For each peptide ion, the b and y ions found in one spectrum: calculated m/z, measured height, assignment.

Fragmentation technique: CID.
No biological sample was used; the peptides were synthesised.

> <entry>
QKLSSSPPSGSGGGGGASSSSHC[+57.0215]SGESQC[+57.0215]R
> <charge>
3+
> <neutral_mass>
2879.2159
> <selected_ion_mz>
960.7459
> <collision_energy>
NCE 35
335.15:2 <y2>
370.24:1 <b3>
463.21:1 <y3>
492.19:2 <y8++>
550.24:9 <y4>
560.72:4 <y9++>
604.23:2 <y10++>
614.30:8 <b14++>
631.34:2 <b6>
647.75:2 <y11++>
679.28:1 <y5>
691.26:3 <y12++>
734.78:5 <y13++>
736.30:5 <y6>
750.36:3 <b18++>
798.81:1 <y15++>
823.34:9 <y7>
827.32:2 <y16++>
855.83:2 <y17++>
884.34:3 <y18++>
912.48:1 <b9>
912.85:8 <y19++>
949.44:28 <b22++>
983.37:12 <y8>
984.88:9 <y21++>
1028.40:3 <y22++>
1029.45:2 <b23++>
1076.92:10 <y23++>
1120.43:3 <y9>
1125.45:100 <y24++>
1168.96:17 <y25++>
1170.57:7 <b13>
1207.46:3 <y10>
1212.48:11 <y26++>
1256.00:18 <y27++>
1294.49:2 <y11>
1312.54:16 <y28++>
1468.55:1 <y13>
$$$$

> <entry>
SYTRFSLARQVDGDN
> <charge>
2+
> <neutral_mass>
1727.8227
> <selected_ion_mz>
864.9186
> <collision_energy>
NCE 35
541.79:2 <b9++>
605.82:1 <b10++>
655.32:2 <b5>
712.87:100 <b12++>
741.38:2 <b13++>
742.35:1 <b6>
798.89:62 <b14++>
855.44:1 <b7>
926.47:1 <b8>
$$$$

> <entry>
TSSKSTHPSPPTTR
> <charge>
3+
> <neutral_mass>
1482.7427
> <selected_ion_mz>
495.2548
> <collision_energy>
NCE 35
175.12:1 <y1>
189.09:5 <b2>
237.64:3 <y4++>
286.16:72 <y5++>
329.68:2 <y6++>
365.18:9 <b7++>
377.21:2 <y3>
378.21:100 <y7++>
404.21:4 <b4>
413.71:2 <b8++>
446.74:4 <y8++>
457.22:54 <b9++>
474.27:45 <y4>
540.78:16 <y10++>
554.28:2 <b11++>
571.32:91 <y5>
592.29:2 <b6>
604.82:8 <y11++>
648.34:34 <y12++>
655.32:2 <b13++>
658.35:9 <y6>
691.85:5 <y13++>
729.35:77 <b7>
755.40:17 <y7>
913.44:6 <b9>
$$$$

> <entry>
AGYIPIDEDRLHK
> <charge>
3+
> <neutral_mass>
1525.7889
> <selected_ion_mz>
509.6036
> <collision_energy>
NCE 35
277.18:4 <y4++>
292.13:22 <b3>
334.70:1 <y5++>
405.21:20 <b4>
553.36:9 <y4>
561.80:100 <y9++>
618.34:42 <y10++>
690.85:4 <b12++>
699.87:51 <y11++>
728.38:23 <y12++>
$$$$

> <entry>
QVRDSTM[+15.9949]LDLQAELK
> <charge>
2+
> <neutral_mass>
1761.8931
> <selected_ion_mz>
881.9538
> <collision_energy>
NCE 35
260.20:14 <y2>
384.24:4 <b3>
389.24:5 <y3>
408.73:2 <y7++>
460.28:16 <y4>
474.23:1 <b8++>
499.26:17 <b4>
531.75:6 <b9++>
586.29:4 <b5>
588.34:20 <y5>
589.31:5 <y10++>
632.83:2 <y11++>
652.32:7 <b11++>
687.34:16 <b6>
701.42:100 <y6>
752.36:24 <b13++>
768.39:21 <y13++>
808.90:29 <b14++>
816.45:22 <y7>
817.92:13 <y14++>
834.38:11 <b7>
929.53:10 <y8>
947.46:11 <b8>
1062.49:64 <b9>
1076.57:5 <y9>
1175.57:16 <b10>
1177.61:7 <y10>
1264.65:15 <y11>
1303.63:16 <b11>
1374.67:14 <b12>
1379.67:4 <y12>
1503.71:32 <b13>
1535.77:3 <y13>
1616.79:14 <b14>
1634.84:2 <y14>
$$$$

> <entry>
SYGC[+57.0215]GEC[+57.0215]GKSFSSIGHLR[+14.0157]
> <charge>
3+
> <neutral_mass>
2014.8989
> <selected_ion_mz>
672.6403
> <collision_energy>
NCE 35
248.65:1 <y4++>
251.10:6 <b2>
302.22:3 <y2>
305.20:1 <y5++>
308.12:3 <b3>
348.71:3 <y6++>
392.23:3 <y7++>
439.28:5 <y3>
465.76:1 <y8++>
468.15:3 <b4>
496.30:24 <y4>
500.19:3 <b9++>
509.28:3 <y9++>
525.18:2 <b5>
543.70:3 <b10++>
573.32:2 <y10++>
601.84:8 <y11++>
609.38:9 <y5>
617.24:2 <b11++>
654.22:23 <b6>
660.75:18 <b12++>
681.85:5 <y12++>
696.42:10 <y6>
704.27:2 <b13++>
746.37:6 <y13++>
760.81:3 <b14++>
774.88:20 <y14++>
783.45:13 <y7>
789.32:1 <b15++>
814.25:2 <b7>
854.90:12 <y15++>
857.85:3 <b16++>
871.27:2 <b8>
883.41:100 <y16++>
914.39:4 <b17++>
930.52:3 <y8>
999.37:2 <b9>
1017.55:4 <y9>
1086.40:2 <b10>
1233.47:2 <b11>
1407.53:1 <b13>
$$$$

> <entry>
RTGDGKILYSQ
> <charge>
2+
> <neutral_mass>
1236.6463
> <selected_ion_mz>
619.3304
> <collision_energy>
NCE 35
234.11:35 <y2>
244.12:3 <b5++>
258.16:2 <b2>
364.71:7 <b7++>
376.22:2 <y6++>
397.17:24 <y3>
404.73:2 <y7++>
421.25:3 <b8++>
430.20:7 <b4>
487.23:9 <b5>
490.76:3 <y9++>
502.78:40 <b9++>
510.26:18 <y4>
541.28:1 <y10++>
546.30:49 <b10++>
615.32:2 <b6>
728.40:53 <b7>
751.43:2 <y6>
808.46:4 <y7>
841.49:100 <b8>
1004.55:72 <b9>
1091.58:21 <b10>
$$$$

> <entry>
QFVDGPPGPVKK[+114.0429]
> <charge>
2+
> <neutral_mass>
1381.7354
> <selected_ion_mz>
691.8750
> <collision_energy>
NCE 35
261.16:51 <y1>
276.13:9 <b2>
370.23:5 <y6++>
375.20:10 <b3>
389.25:98 <y2>
418.75:32 <y7++>
447.26:100 <y8++>
488.32:2 <y3>
490.23:30 <b4>
504.78:19 <y9++>
547.25:7 <b5>
554.31:16 <y10++>
561.80:8 <b11++>
585.37:27 <y4>
627.85:39 <y11++>
642.39:21 <y5>
644.30:12 <b6>
739.45:43 <y6>
741.36:3 <b7>
798.38:3 <b8>
836.50:65 <y7>
893.52:100 <y8>
895.43:3 <b9>
994.50:17 <b10>
1008.55:30 <y9>
1107.62:19 <y10>
1122.59:18 <b11>
1254.68:2 <y11>
$$$$